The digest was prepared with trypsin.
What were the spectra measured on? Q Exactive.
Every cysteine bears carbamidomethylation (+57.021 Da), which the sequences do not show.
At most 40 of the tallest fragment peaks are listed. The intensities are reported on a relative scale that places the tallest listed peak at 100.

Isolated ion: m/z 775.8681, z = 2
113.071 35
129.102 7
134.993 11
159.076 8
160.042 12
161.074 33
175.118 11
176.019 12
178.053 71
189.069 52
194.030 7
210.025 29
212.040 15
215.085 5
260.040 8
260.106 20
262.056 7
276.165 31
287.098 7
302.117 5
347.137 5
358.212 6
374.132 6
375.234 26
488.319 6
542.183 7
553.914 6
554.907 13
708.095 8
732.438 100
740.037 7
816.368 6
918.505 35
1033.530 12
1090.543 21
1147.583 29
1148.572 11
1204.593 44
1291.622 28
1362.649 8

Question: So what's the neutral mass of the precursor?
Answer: 1549.722 Da [(m/z − 1.00728) × 2].

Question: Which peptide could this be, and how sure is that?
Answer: GMASGGGDGEPFLVTR
Certainty: 99%

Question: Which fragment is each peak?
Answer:
* 159.076 = int AS
* 161.074 = a2
* 175.118 = y1
* 189.069 = b2
* 260.106 = b3
* 276.165 = y2
* 287.098 = int GGGD
* 347.137 = b4
* 358.212 = y3-17
* 375.234 = y3
* 488.319 = y4
* 732.438 = y6
* 918.505 = y8
* 1033.530 = y9
* 1090.543 = y10
* 1147.583 = y11
* 1204.593 = y12
* 1291.622 = y13
* 1362.649 = y14

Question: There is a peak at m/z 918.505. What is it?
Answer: The ion y8 accounts for m/z 918.505: the last 8 residues (GEPFLVTR), charge 1+.

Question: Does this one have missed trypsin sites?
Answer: Zero.

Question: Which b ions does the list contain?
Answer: b2, b3 and b4.

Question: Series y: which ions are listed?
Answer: y1, y2, y3, y4, y6, y8, y9, y10, y11, y12, y13 and y14.